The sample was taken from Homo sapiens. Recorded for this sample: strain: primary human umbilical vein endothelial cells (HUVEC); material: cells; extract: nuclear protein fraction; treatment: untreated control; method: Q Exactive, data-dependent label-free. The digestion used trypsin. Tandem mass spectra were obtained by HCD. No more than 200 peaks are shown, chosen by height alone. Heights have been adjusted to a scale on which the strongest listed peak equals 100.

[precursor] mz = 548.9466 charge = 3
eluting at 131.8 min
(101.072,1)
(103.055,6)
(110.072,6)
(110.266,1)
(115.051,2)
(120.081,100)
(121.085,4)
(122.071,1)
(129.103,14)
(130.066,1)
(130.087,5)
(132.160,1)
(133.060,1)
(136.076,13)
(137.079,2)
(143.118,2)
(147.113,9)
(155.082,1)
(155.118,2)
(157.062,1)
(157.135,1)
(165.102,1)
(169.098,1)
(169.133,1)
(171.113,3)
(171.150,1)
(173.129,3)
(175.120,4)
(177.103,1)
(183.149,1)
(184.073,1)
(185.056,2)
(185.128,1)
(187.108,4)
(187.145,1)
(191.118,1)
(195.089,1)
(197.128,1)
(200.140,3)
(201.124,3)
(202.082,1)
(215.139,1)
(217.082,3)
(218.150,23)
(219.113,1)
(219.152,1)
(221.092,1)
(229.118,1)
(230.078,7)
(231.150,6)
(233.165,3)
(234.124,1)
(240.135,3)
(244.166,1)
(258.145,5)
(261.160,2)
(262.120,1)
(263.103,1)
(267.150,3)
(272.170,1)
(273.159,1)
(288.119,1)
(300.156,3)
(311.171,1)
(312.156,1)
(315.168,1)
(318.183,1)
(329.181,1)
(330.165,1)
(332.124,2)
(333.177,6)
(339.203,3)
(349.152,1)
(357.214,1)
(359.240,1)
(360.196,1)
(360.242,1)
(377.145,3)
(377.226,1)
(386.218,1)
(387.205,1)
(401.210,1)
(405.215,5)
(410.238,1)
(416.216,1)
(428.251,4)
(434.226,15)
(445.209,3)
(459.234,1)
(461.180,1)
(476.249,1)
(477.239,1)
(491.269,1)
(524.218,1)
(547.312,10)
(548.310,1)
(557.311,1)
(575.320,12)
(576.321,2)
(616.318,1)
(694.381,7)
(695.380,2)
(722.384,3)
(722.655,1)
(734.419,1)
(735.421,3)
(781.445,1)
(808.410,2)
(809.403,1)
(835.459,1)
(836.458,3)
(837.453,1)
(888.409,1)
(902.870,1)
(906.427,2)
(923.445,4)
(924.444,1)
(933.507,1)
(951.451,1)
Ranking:
1) KEVAFFNN(+0.98)FLTDAK (strong)
2) KEVAFFN(+0.98)NFLTDAK (very weak)
The peaks do not settle the modification site.
Modifications: deamidation on N8
Calculated mass: 1643.8195 Da
Intensity explained: 73%
Bonds covered: 12 of 13
Protein: Serrate RNA effector molecule homolog (SRRT, Q9BXP5)
Species: Homo sapiens
Precursor neutral mass: 1643.818 Da
Order taken from the database: K1-E2
Assigned peaks (first sequence): 120.081 (immonium F); 121.085 (immonium F iso1); 129.103 (y1-H2O+); 130.087 (y1-NH3+); 143.118 (internal VA-CO); 147.113 (y1+); 171.113 (internal VA); 187.145 (internal LT-CO); 191.118 (internal AF-CO); 197.128 (internal LT-H2O); 200.140 (y2-H2O+); 201.124 (y2-NH3+); 202.082 (internal NN(+0.98)-CO); 215.139 (internal LT); 217.082 (internal TD); 218.150 (y2+); 219.113 (internal AF); 219.152 (y2+ iso1); 229.118 (internal EV); 230.078 (internal NN(+0.98)); 233.165 (internal FL-CO); 234.124 (internal FN-CO); 240.135 (b2-H2O+); 258.145 (b2+); 261.160 (internal FL); 262.120 (internal FN); 263.103 (internal N(+0.98)F); 288.119 (internal TDA); 300.156 (internal EVA); 312.156 (internal LTD-H2O); 315.168 (y3-H2O+); 318.183 (internal VAF); 330.165 (internal LTD); 333.177 (y3+); 339.203 (b3-H2O+); 357.214 (b3+); 377.145 (internal FNN(+0.98)); 410.238 (b4-H2O+); 416.216 (y4-H2O+); 428.251 (b4+); 434.226 (y4+); 477.239 (internal N(+0.98)FLT); 524.218 (internal FFNN(+0.98)); 547.312 (y5+); 557.311 (b5-H2O+); 575.320 (b5+); 576.321 (b5+ iso1); 694.381 (y6+); 695.380 (y6+ iso1); 722.384 (b6+); 809.403 (y7+); 906.427 (y8-NH3+); 923.445 (y8+); 924.444 (y8+ iso1); 951.451 (b8+)